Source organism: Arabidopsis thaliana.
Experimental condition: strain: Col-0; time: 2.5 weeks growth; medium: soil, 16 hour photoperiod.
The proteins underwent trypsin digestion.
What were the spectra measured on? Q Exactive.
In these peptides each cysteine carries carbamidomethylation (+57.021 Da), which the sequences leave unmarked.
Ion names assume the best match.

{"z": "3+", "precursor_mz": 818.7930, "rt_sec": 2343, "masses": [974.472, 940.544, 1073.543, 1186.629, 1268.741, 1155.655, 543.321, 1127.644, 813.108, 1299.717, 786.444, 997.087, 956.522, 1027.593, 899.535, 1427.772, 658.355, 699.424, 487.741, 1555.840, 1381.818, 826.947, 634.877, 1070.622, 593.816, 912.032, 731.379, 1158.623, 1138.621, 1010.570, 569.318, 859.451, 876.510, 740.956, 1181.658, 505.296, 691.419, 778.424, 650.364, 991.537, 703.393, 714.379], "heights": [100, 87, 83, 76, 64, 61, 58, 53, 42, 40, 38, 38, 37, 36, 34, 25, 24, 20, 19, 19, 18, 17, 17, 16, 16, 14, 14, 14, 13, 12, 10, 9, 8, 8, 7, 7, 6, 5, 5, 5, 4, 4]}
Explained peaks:
mz,ion
487.741,b10 2+
505.296,y9-H2O 2+
543.321,y5
569.318,y10-H2O 2+
593.816,b12 2+
634.877,y11 2+
650.364,b13 2+
658.355,y6
691.419,y12 2+
703.393,a7
714.379,b14 2+
731.379,b7
740.956,y13 2+
778.424,b15 2+
786.444,y7
813.108,prec-NH3 3+
859.451,b9
899.535,y8
956.522,b18 2+
974.472,b10
1010.570,y9-NH3
1027.593,y9
1073.543,b11
1138.621,y10-NH3
1155.655,y10
1186.629,b12
1268.741,y11
1299.717,b13
1381.818,y12
1427.772,b14
1555.840,b15
First choice: RAEGGFLGADVILQQLKDGPTIR
Conf.: firm, 99%
Close rivals: none found
Modified residues: none
Calculated mass: 2453.3391 Da
Precursor error: +7.4 ppm
Bonds covered: 11 of 22
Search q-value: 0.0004
Measured neutral mass: 2453.357 Da
Residues the ladder does not order: R1-L7, G8-A9, G19-R23